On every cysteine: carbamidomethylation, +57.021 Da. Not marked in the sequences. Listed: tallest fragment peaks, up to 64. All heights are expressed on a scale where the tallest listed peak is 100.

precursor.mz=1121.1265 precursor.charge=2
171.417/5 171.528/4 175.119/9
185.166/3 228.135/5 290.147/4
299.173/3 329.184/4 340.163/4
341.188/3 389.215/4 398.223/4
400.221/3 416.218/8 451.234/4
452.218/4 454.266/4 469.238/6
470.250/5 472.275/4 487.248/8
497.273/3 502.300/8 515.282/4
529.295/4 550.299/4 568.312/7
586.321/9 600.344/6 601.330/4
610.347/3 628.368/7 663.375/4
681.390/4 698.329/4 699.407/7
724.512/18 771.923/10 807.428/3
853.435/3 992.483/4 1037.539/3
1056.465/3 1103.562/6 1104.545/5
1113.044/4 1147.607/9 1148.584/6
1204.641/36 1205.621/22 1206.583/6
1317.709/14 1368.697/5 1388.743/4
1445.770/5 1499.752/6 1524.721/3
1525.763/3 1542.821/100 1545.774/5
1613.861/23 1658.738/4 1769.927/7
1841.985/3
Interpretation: VISTAK(fo)APGAIGPYSQAVLVDR [high]
Modified residues: formylation on K6 | Formula: C100H165N27O31 | Monoisotopic mass: 2240.2165 Da | Precursor error: +9.8 ppm | Taxon: Homo sapiens | Stretches of unproven order: V1-A5, P13-V18
Assignments: 175.119 = y(1), 185.166 = a(2), 228.135 = internal-AK(fo), 290.147 = y(2), 299.173 = internal-AK(fo)A, 329.184 = internal-TAK(fo), 389.215 = y(3), 400.221 = internal-TAK(fo)A, 454.266 = b(5)-H2O, 472.275 = b(5), 502.300 = y(4), 610.347 = b(6)-H2O, 628.368 = b(6), 681.390 = b(7)-H2O, 699.407 = b(7), 771.923 = y(15)^2, 807.428 = y(16)^2, 1147.607 = y(10), 1204.641 = y(11), 1317.709 = y(12), 1388.743 = y(13), 1445.770 = y(14), 1542.821 = y(15), 1613.861 = y(16), 1769.927 = y(17)

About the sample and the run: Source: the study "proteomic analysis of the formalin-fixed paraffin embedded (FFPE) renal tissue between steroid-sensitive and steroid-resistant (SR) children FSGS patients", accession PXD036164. Sample source (organism): Homo sapiens. Conditions of this sample: material: kidney biopsy, formalin-fixed paraffin-embedded; clinical group: focal segmental glomerulosclerosis (children). The protein sample was treated with trypsin for digestion. The instrument in this experiment was Q Exactive HF; ions were fragmented by HCD.